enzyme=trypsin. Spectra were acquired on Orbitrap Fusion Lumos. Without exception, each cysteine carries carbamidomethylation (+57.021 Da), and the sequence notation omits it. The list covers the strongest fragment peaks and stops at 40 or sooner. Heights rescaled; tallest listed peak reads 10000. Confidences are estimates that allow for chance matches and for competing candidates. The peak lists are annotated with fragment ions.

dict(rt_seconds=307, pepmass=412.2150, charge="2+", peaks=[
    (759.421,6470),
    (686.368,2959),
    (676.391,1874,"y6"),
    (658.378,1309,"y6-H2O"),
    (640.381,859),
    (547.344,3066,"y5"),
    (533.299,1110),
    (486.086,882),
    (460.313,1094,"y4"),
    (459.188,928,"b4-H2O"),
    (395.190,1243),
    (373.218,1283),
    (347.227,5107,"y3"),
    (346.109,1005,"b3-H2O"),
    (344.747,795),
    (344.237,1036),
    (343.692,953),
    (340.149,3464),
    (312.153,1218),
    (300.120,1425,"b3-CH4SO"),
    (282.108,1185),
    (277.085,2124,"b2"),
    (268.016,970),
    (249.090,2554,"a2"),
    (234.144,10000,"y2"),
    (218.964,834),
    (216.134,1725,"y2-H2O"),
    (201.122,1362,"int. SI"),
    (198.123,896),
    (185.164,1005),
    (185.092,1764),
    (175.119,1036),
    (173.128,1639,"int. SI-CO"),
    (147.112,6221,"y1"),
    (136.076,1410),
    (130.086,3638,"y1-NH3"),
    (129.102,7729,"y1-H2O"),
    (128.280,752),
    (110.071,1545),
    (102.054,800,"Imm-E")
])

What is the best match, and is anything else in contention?
M[Oxidation]ESILSK
Chance of being right: 99%
Lower-ranked matches: -

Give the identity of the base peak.
The ion y2 accounts for m/z 234.144: the last 2 residues (SK), charge 1+.

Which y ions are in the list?
y1, y2, y3, y4, y5 and y6.